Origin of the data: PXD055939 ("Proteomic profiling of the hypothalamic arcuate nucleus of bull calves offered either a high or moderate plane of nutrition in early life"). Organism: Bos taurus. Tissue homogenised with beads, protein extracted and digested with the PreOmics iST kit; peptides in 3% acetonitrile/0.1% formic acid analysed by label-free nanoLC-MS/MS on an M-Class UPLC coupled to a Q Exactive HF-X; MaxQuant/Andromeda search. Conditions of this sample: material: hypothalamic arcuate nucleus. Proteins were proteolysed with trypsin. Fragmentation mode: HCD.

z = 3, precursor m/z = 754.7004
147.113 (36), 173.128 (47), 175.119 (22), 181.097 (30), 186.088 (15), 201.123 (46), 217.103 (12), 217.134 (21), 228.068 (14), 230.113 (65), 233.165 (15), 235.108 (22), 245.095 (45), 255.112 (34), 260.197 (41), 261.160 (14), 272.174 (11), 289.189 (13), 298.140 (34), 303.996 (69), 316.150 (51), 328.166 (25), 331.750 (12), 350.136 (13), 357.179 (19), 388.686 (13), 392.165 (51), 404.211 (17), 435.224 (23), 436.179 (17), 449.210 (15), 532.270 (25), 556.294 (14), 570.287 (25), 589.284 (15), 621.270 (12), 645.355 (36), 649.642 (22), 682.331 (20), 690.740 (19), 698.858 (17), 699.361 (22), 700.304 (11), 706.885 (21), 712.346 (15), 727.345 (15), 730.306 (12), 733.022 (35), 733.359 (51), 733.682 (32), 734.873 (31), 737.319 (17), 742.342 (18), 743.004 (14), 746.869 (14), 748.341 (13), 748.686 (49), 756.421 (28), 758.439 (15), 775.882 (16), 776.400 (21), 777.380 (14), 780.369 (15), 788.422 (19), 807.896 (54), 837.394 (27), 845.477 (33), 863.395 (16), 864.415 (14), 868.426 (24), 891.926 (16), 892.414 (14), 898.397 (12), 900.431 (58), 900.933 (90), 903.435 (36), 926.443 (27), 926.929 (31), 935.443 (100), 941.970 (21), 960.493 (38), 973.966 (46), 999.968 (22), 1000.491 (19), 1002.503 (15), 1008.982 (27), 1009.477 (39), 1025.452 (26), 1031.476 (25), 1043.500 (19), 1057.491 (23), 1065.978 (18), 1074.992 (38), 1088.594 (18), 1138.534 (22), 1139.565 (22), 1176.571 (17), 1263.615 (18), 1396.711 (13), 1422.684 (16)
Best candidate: ISDFGQM[Oxidation]ASGLHVDAGEAAELK
P(correct): 90%
PTMs: oxidation on M7 | Elemental formula: C96H152N26O35S | Calculated monoisotopic mass: 2261.0634 Da | Error: +7.0 ppm | Matched intensity: 36% | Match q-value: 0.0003 | Source protein: Microtubule-associated protein (MAP2, F1MEW3) | Position in protein: 1225-1246 | Species: Bos taurus | Neutral mass: 2261.079 Da | Order not shown by the fragments: G5-Q6, M7-A8, S9-L11, A15-E20
Explained peaks: 900.933 (y18^2+ iso1), 900.431 (y18^2+), 807.896 (y16^2+), 733.359 (prec-64^3+), 316.150 (b3), 748.686 (prec-18^3+), 173.128 (a2), 973.966 (y19^2+), 201.123 (b2), 260.197 (y2), 1074.992 (y21^2+), 903.435 (y9), 147.113 (y1), 298.140 (b3-18), 1031.476 (y20^2+), 570.287 (y11^2+), 649.642 (y19^3+), 1139.565 (y11), 699.361 (y7-18), 941.970 (y19-64^2+), 788.422 (y8), 1065.978 (y21-18^2+), 698.858 (y14^2+), 863.395 (y17-17^2+), 891.926 (y18-17^2+), 1002.503 (y10), 350.136 (int(SDF)), 1396.711 (y14)